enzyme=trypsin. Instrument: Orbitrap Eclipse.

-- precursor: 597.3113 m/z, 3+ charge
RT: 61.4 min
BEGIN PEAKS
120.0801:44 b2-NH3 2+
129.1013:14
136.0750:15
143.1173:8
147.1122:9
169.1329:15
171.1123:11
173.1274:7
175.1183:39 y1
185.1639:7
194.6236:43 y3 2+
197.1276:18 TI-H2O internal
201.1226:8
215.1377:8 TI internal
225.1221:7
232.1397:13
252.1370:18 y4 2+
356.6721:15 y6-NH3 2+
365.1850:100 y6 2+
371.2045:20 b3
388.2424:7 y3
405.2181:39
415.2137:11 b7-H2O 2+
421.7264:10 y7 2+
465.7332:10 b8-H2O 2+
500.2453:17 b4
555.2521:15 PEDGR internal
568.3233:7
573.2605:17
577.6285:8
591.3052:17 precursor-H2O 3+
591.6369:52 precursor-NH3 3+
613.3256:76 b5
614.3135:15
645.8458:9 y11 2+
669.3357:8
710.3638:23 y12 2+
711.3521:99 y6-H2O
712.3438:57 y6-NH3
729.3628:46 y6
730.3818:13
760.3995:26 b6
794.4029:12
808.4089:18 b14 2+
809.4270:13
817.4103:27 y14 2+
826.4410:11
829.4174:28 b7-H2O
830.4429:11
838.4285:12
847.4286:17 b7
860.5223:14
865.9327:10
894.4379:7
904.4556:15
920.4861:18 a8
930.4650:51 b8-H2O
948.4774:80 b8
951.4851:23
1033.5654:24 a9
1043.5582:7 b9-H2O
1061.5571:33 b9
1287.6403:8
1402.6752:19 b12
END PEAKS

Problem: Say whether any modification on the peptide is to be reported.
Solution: Negative.

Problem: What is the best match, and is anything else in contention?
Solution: RVDELFSTIPEDGRR (confident)

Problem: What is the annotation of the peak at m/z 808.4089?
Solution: Ion b14 2+ is the peak at m/z 808.4089: the first 14 residues (RVDELFSTIPEDGR), charge 2+.

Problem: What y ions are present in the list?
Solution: y1, y3, y4, y6, y7, y11, y12 and y14.